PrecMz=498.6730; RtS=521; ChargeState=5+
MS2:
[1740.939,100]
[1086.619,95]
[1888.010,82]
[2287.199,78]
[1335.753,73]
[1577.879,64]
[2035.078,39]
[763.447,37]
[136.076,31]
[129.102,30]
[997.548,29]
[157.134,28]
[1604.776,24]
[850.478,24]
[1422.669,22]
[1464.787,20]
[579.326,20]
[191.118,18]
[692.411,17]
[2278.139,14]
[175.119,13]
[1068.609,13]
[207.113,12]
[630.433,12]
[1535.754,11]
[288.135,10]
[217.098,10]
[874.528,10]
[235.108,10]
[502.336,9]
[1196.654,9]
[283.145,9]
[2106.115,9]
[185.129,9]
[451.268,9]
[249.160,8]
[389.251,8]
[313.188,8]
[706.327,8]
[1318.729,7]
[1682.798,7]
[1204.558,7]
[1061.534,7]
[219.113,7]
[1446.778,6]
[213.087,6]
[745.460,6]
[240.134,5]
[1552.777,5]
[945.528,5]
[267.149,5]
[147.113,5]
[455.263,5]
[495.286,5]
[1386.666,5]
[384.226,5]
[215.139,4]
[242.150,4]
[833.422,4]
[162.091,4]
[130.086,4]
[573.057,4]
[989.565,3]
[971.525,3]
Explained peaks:
136.076,immonium Y
157.134,a2+
175.119,y1+
185.129,b2+
191.118,int. AF-CO
215.139,int. IT
219.113,int. AF
242.150,int. IQ
249.160,y6+++
313.188,b3+
384.226,b4+
389.251,y3+
455.263,b5+
502.336,y4+
630.433,y5+
706.327,int. PRHAED
745.460,y6+
1318.729,y11-NH3+
1335.753,y11+
1446.778,y12-H2O+
1464.787,y12+
1577.879,y13+
1740.939,y14+
1888.010,y15+
2035.078,y16+
2106.115,y17+
2287.199,y19-H2O+
Shortlist:
- AIQAAFFYLEPRHAEDKLITR	99%
PTMs: none
Cleavages seen: 14 of 20
Measured neutral mass: 2488.329 Da
Order taken from the database: A1-I2, P11-E15, I19-T20
Looks chimeric with: FSALQYLR [z=2] - b2+ 235.108, y3+ 451.268, y4+ 579.326, y5+ 692.411, y6+ 763.447, y7+ 850.478

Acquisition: Protease for the digest: trypsin. Instrument | Q Exactive.